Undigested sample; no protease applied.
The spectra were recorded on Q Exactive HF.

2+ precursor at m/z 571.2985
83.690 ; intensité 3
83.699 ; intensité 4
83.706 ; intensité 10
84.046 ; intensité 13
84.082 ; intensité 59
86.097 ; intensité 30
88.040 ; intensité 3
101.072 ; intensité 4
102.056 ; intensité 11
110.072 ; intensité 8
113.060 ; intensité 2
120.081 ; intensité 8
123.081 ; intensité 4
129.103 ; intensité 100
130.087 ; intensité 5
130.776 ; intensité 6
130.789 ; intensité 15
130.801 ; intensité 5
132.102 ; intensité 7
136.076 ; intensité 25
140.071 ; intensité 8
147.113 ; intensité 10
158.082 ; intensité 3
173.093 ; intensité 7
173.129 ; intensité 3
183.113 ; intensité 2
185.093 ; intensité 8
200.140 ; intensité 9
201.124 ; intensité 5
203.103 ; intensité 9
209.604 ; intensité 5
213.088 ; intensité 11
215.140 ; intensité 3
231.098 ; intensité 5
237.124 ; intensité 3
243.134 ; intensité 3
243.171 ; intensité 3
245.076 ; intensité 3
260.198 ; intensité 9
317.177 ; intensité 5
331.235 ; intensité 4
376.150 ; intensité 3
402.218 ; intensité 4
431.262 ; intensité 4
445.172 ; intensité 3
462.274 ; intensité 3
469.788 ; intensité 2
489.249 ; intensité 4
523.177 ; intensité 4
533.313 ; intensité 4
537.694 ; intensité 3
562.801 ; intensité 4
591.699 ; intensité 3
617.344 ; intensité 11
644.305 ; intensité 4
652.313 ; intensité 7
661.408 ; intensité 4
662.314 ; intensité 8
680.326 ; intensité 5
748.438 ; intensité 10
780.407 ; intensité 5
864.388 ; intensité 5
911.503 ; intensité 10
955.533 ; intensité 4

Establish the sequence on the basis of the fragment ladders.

The precursor at m/z 571.2985, charge 2+, has a neutral mass of 1140.582 Da.

Stepping through the y ions from the C-terminus, beginning from water plus a proton (19.018):
y1 132.102: +113.084 = L/I
y2 260.198: +128.096 = K
y3 331.235: +71.037 = A
y4 462.274: +131.039 = M
y5 533.313: +71.039 = A
y6 661.408: +128.095 = K
y7 748.438: +87.030 = S
y8 911.503: +163.065 = Y
Delta mass, final y ion to intact peptide (MH+): 230.09 = perhaps E + T (order unknown)

b series read N-terminus first; origin at a proton (1.007):
b2 231.098: +230.091 = perhaps E + T, or M + V (order unknown)
b(n) 680.326: +449.228 = unidentified residues

Together the steps give [230.091 Da]YSKAMAKL, with each open stretch written as its mass. I and L are not distinguished.

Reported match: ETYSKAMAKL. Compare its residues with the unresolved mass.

ET accounts for the 230.091 gap (calc. 230.090).
Calculated mass 1140.585 Da; observed 1140.582 Da.

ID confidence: firm, 99%
Peak identities: 84.046 = E-H2O immonium; 84.082 = K-NH3 immonium; 86.097 = L/I immonium; 102.056 = a1; 132.102 = y1; 136.076 = Y immonium; 203.103 = a2; 213.088 = b2-H2O; 231.098 = b2; 243.171 = y2-NH3; 260.198 = y2; 331.235 = y3; 376.150 = b3-H2O; 402.218 = int. KAMA; 462.274 = y4; 533.313 = y5; 661.408 = y6; 662.314 = b6-H2O; 680.326 = b6; 748.438 = y7; 864.388 = b8-H2O; 911.503 = y8